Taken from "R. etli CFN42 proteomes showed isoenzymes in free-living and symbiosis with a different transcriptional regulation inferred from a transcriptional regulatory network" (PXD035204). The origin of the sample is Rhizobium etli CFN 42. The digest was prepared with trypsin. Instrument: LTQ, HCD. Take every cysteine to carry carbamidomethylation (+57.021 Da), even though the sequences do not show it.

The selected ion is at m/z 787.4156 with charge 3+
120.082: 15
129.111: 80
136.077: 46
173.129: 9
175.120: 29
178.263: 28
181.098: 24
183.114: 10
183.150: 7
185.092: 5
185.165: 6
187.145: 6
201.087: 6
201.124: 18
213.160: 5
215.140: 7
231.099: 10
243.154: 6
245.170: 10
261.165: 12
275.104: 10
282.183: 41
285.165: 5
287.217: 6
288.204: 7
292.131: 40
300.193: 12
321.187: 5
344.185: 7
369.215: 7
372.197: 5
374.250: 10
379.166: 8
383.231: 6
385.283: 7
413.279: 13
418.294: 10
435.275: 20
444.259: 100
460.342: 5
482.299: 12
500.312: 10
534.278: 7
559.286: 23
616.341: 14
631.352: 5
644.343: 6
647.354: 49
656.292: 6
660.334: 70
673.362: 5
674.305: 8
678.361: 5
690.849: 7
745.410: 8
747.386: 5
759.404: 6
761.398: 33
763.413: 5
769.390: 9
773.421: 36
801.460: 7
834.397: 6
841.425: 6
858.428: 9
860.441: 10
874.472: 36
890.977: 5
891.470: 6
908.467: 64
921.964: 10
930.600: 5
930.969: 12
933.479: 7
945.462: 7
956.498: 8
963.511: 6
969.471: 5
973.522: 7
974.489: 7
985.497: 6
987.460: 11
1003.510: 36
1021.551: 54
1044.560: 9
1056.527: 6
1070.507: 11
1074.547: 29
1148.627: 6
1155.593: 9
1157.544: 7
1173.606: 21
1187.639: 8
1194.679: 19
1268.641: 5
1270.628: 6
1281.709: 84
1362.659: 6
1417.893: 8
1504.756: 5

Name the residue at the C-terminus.
Arginine [R].

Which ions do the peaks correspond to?
y1 (175.120), y4 (444.259), y5 (559.286), y6 (660.334), y7 (773.421), y8 (874.472), y9 (1003.510), y10 (1074.547), y11 (1187.639), y14 (1504.756), y18(2+) (930.969), y19(2+) (974.489), b2 (201.124), b3 (300.193), b4 (413.279), b5 (500.312), b11 (1044.560), b12 (1173.606), y9-H2O (985.497), y18-H2O(2+) (921.964), b2-H2O (183.114), b3-H2O (282.183), b5-H2O (482.299), b12-H2O (1155.593), a2 (173.129), a4 (385.283), internal ETI (344.185)

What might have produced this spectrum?
VTVISPGTTTSELAETITDPTAR
Reliability: high, 99%

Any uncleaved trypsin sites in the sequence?
No, none.

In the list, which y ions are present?
y1, y4, y5, y6, y7, y8, y9, y10, y11, y14, y18 and y19.